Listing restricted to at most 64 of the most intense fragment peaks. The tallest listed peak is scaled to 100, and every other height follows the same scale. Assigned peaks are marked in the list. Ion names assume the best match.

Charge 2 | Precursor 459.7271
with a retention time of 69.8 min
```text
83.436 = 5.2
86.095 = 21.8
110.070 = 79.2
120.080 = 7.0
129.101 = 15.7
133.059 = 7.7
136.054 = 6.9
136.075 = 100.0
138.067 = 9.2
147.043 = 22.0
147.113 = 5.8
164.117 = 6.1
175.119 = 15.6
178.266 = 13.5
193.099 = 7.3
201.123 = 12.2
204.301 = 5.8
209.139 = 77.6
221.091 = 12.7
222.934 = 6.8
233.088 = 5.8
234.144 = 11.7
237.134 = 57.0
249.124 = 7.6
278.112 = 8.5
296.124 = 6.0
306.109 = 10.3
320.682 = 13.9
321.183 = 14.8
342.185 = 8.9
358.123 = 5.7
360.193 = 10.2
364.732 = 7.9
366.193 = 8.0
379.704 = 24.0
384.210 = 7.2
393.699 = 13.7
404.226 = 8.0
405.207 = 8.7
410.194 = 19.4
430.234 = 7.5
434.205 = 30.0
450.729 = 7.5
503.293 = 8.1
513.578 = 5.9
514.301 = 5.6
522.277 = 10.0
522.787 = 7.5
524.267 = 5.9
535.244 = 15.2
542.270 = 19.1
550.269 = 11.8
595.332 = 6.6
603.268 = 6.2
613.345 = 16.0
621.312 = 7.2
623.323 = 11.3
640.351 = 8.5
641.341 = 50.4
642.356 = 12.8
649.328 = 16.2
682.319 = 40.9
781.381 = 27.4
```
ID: not identified
Neutral mass: 917.440 Da

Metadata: The sample: organism: Saccharomyces cerevisiae. Cleaved with trypsin. Spectra were acquired by HCD fragmentation.